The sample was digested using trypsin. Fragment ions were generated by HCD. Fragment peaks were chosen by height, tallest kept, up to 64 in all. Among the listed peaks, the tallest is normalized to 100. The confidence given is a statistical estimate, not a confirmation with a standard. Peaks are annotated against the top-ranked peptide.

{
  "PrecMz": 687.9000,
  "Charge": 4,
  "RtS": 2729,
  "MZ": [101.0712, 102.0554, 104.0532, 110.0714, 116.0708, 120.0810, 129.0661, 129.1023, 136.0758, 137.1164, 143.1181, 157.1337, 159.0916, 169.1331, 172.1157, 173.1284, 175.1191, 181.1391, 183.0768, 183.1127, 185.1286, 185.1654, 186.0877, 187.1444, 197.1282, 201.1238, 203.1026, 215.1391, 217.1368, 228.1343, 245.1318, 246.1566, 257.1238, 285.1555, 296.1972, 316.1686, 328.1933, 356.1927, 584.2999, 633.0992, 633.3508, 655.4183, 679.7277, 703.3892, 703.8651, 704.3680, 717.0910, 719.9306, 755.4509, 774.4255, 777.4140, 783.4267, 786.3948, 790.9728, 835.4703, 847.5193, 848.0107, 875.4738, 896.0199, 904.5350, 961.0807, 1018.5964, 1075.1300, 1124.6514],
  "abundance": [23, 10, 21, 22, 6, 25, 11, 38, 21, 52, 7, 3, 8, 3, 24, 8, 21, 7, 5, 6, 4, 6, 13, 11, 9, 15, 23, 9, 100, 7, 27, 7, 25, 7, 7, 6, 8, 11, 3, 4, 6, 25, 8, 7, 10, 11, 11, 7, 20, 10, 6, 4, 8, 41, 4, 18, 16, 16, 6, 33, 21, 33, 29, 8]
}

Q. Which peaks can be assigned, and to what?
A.
175.1191: y1
655.4183: y12++
719.9306: y13++
755.4509: y14++
790.9728: y15++
847.5193: y16++
904.5350: y17++
961.0807: y18++
1018.5964: y19++
1075.1300: y20++
717.0910: y20+++
1124.6514: y21++
245.1318: b2
316.1686: b3
896.0199: y17-NH3++
217.1368: a2
129.0661: int. AG
157.1337: int. IA-CO
185.1286: int. IA
186.0877: int. GQ
228.1343: int. QV
257.1238: int. AGQ
285.1555: int. GQV
356.1927: int. AGQV
101.0712: imm. Q
102.0554: imm. E
104.0532: imm. M

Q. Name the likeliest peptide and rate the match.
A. MIAGQVLDINLAAEPKVNRGKAGVKR
Match probability: 0.99

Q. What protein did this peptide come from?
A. Heterogeneous nuclear ribonucleoproteins C1/C2 (HNRNPC, P07910), residues 74 to 99.

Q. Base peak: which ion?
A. The identity of the m/z 217.1368 peak is a2: the first 2 residues (MI), charge 1+, minus CO.

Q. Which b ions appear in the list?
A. b2 and b3.

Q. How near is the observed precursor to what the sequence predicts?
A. Error +4.2 ppm vs. calculated m/z 687.8971.